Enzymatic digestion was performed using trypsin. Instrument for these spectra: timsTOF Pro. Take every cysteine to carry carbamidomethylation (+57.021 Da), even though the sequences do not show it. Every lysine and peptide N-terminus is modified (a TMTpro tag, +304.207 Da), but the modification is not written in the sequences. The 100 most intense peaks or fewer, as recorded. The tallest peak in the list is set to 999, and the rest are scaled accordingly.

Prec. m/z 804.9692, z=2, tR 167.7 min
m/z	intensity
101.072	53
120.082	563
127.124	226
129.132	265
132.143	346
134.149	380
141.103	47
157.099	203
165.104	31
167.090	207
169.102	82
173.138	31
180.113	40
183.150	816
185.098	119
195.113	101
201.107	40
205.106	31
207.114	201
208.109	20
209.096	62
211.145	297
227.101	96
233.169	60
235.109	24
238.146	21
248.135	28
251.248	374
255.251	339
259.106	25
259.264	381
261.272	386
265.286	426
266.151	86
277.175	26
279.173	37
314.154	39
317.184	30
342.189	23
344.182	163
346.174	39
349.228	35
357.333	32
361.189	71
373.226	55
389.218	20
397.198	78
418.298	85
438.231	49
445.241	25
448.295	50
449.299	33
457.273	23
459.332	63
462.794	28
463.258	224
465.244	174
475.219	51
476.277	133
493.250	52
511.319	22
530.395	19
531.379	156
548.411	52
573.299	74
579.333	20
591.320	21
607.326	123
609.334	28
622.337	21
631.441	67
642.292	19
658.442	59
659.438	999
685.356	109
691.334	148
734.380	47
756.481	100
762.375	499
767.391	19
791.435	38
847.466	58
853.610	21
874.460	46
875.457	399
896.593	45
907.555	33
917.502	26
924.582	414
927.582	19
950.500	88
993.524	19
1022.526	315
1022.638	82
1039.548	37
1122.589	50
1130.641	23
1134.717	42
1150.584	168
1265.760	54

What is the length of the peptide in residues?
The peptide is 12 residues long.

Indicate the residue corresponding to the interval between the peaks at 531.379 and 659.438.
The distance between the peaks is 128.059, which fits the residue mass of glutamine (Q), 128.059.

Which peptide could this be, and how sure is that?
LLQPPAPIMPLD (99%)

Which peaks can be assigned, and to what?
y3 = 344.18; y4 = 475.22; y6 = 685.36; y9 = 950.50; b1 = 418.30; b2 = 531.38; b3 = 659.44; b6 = 924.58; b8 = 1134.72; b9 = 1265.76; b6-NH3 = 907.56; a3 = 631.44; int. PPA = 266.15; int. PPAPIM = 607.33; imm(Q) = 101.07; reporter ion = 127.12; reporter ion = 129.13; reporter ion = 132.14; reporter ion = 134.15

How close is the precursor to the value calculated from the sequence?
Since the calculated m/z is 804.9713, the error works out to -2.7 ppm.

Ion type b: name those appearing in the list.
b1, b2, b3, b6, b8 and b9.

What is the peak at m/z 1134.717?
What appears at m/z 1134.717 is b8, namely the first 8 residues (LLQPPAPI), charge 1+.

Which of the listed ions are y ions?
y3, y4, y6 and y9.